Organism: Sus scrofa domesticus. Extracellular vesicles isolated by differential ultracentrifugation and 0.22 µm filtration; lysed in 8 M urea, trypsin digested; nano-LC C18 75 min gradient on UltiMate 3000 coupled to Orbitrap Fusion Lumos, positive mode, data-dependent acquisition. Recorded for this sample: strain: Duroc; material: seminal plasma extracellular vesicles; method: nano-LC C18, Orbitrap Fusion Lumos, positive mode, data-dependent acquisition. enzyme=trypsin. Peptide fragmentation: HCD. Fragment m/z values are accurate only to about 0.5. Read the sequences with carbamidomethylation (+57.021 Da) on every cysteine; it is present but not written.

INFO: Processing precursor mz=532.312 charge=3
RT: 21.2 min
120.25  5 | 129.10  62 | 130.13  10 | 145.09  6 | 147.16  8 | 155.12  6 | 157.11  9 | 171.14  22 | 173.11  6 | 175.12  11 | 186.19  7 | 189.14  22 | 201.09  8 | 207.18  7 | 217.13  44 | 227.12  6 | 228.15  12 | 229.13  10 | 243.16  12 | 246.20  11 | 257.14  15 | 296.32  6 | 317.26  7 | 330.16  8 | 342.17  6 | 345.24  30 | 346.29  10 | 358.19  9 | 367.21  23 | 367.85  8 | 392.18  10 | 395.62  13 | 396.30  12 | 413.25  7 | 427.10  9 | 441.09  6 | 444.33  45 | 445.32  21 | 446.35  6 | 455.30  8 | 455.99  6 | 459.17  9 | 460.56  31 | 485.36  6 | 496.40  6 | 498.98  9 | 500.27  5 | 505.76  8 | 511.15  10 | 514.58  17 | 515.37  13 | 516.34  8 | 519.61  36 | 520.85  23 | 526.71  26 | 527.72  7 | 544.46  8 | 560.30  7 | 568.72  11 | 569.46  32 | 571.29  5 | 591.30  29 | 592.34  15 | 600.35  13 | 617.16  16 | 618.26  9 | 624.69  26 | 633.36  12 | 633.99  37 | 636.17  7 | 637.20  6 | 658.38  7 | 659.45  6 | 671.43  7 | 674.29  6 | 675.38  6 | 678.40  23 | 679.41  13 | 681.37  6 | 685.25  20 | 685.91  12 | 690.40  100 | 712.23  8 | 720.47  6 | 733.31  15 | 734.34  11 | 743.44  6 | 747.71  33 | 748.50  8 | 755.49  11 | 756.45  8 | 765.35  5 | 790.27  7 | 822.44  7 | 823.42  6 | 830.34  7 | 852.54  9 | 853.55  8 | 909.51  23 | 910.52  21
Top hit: TDLEVKGPPNVKAVK 99%
PTMs: none; Explained intensity: 34%; Bonds covered: 12 of 14; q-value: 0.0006; Protein match: Basigin (BSG, A0A0B8RT65); Location: 97-111; Stretches of unproven order: P9-N10, V11-K12
Fragment matches: y1-H2O (129.10); y1 (147.16); a2 (189.14); b2 (217.13); y2-H2O (228.15); y2 (246.20); y3 (317.26); b3 (330.16); y8(2+) or b12(3+) (427.10); y9(2+) (455.30); b4 (459.17); y13(3+) or b9-H2O(2+) (460.56); y10(2+) (519.61); y5 (544.46); y11(2+) (568.72); y12(2+) (633.36); y13(2+) (690.40); b7 (743.44); y14(2+) (747.71); y7 (755.49); y8 (852.54); y9 (909.51)